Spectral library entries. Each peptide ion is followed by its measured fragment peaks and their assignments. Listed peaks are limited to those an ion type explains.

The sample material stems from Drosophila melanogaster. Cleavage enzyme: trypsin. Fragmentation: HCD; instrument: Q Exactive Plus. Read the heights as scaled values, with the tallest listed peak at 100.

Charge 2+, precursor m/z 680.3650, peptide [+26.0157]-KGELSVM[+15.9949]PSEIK
102.056 4 imm. E
129.103 14 y1-18
130.087 5 y1-17
147.113 16 y1
155.118 14 b1
260.197 21 y2
296.125 3 int(PSE-18)
314.135 3 int(PSE)
341.182 3 b3
394.205 3 b7^2+
454.267 5 b4
477.241 3 b9-18^2+
541.763 3 b10-18^2+
573.325 10 y5
648.365 100 precursor-64^2+
671.356 9 precursor-18^2+
671.854 26 precursor-17^2+
720.360 4 y6
723.403 3 b7-64
770.378 4 b7-17
787.404 8 b7
842.460 3 y8-64
906.462 7 y8
1019.541 3 y9
1036.529 3 b10-64
1100.526 11 b10
1141.608 3 y11-64
1205.613 5 y11
1213.612 5 b11
Conf.: very likely

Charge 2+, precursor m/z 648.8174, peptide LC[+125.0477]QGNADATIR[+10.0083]
101.072 57 imm. Q
185.128 14 y1
258.109 4 int(ADA)
298.212 5 y2
314.154 47 a2
342.149 28 b2
399.259 8 y3
414.215 22 y8^2+
469.241 18 y9-18^2+
470.207 4 b3
470.297 21 y4
478.246 5 y9^2+
583.760 10 y10-17^2+
585.324 23 y5
592.274 12 y10^2+
639.813 4 precursor-18^2+
656.362 15 y6
770.404 14 y7
810.402 4 y8-17
827.424 100 y8
937.473 5 y9-18
938.458 20 y9-17
955.484 54 y9
1183.545 8 y10
Conf.: near certain

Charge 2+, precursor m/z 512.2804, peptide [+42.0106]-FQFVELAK
72.082 26 imm. V
84.045 8 imm. E-18
84.081 10 imm. K-17
86.097 100 imm. L/I
101.071 9 imm. Q
102.056 5 imm. E
120.081 35 imm. F
129.102 16 y1-18
130.086 6 y1-17
147.113 14 y1
162.091 65 a1
185.128 6 int(LA)
200.139 3 y2-18
201.123 11 y2-17
215.140 3 int(EL-28)
218.150 9 y2
229.118 3 int(VE)
243.134 2 int(EL)
247.145 3 int(FV)
290.150 5 a2
300.135 7 b2-18
318.145 19 b2
331.234 9 y3
342.202 3 int(VEL)
376.186 7 int(FVE)
408.734 3 y7-18^2+
460.278 6 y4
465.212 3 b3
489.271 3 int(FVEL)
503.767 9 precursor-17^2+
559.346 13 y5
693.322 3 b5
706.414 49 y6
817.447 10 y7-17
834.471 7 y7
Conf.: very likely